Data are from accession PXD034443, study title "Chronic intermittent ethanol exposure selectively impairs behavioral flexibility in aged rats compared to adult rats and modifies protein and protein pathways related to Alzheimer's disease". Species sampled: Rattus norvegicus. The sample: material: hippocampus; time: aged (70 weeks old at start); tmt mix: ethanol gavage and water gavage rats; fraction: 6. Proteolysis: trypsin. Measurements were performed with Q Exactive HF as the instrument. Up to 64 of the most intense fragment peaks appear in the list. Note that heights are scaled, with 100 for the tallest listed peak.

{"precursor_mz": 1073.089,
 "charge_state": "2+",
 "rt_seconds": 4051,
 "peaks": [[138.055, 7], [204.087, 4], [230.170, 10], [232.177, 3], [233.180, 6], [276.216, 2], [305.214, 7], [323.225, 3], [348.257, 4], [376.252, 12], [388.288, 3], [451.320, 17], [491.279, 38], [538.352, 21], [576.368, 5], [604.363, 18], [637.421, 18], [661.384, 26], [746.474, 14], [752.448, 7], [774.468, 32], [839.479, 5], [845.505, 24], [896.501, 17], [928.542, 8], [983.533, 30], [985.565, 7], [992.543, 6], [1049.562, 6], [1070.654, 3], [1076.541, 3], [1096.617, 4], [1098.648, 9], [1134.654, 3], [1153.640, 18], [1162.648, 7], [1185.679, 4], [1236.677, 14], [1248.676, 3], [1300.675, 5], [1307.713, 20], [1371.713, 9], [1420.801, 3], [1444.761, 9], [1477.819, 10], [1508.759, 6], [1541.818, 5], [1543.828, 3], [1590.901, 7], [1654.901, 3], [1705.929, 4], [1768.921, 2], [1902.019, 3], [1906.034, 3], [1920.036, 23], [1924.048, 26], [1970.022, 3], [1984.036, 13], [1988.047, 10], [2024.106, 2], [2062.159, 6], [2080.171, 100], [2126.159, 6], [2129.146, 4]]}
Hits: {"[+304.2071]-ADIGIAM[+15.9949]GISGSDVSK[+304.2071]": "99%"}
Modified residues: a TMTpro tag on the N-terminus, oxidation on M7 and a TMTpro tag on K16
Chemical formula: C79[13C]14H159N19[15N]4O31S
Monoisotopic mass: 2144.1644 Da
Share of listed intensity explained: 65%
Protein's organism: Rattus norvegicus
Order not fixed by the main ion series: none
Peak identities: tag ion 305.214 | a1 348.257 | b1 376.252 | y1 451.320 | b2 491.279 | y2 538.352 | a3 576.368 | b3 604.363 | y3 637.421 | b4 661.384 | a5 746.474 | y4 752.448 | b5 774.468 | y5 839.479 | b6 845.505 | y6 896.501 | b7-CH4SO 928.542 | y7 983.533 | b8-CH4SO 985.565 | b7 992.543 | b8 1049.562 | y8 1096.617 | b9-CH4SO 1098.648 | a9 1134.654 | y9 1153.640 | b9 1162.648 | b10-CH4SO 1185.679 | y10-CH4SO 1236.677 | y10 1300.675 | y11-CH4SO 1307.713 | y11 1371.713 | y12-CH4SO 1420.801 | b13-CH4SO 1444.761 | y13-CH4SO 1477.819 | b13 1508.759 | y13 1541.818 | b14-CH4SO 1543.828 | y14-CH4SO 1590.901 | y14 1654.901 | y15-CH4SO 1705.929